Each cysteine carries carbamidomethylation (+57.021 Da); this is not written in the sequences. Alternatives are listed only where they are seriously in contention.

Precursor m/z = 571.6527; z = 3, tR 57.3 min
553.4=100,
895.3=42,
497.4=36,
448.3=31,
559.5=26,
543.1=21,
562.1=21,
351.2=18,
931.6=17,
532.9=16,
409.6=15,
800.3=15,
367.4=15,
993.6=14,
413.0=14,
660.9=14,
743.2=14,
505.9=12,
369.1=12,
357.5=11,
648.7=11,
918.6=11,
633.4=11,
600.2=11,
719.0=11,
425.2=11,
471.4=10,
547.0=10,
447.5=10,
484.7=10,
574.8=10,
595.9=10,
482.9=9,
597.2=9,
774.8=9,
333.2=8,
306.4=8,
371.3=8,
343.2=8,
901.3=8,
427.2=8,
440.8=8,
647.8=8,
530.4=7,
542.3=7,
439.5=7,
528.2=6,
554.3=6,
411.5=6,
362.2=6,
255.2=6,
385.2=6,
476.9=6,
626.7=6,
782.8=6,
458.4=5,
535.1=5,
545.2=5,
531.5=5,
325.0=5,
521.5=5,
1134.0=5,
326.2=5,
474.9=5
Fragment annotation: 351.2 y3, 448.3 y4, 409.6 y8++, 931.6 y9, 743.2 y13++, 895.3 b7, 497.4 b8++, 633.4 b11++, 333.2 y3-H2O, 505.9 y10-H2O++, 660.9 y12-H2O++, 439.5 b7-H2O++
Best candidate: LNFFYPLVASIPGFK
Reliability: 99%
Mods: none
Mass error: +1.5 ppm
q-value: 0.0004
From protein: Aminotransferase (C8U37_10782, A0A2T5ILL0)
Neutral mass: 1711.936 Da
Residues whose order the peaks leave open: L1-N2, F3-P6, A9-I11, G13-K15

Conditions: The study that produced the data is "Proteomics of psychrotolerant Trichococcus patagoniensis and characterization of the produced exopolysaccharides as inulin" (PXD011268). Sample from Trichococcus patagoniensis. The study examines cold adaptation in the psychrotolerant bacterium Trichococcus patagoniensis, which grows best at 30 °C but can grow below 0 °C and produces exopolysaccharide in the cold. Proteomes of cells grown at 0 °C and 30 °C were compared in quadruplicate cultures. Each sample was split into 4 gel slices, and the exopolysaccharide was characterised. Recorded for this sample: strain: DSM 18806T; material: cells; treatment: growth at 30 °C; extract: French press lysate, in-gel tryptic digest; fraction: gel slice c. Enzyme: trypsin. These are CID spectra acquired on LTQ Orbitrap. MS2 resolution: low (0.5 m/z tolerance).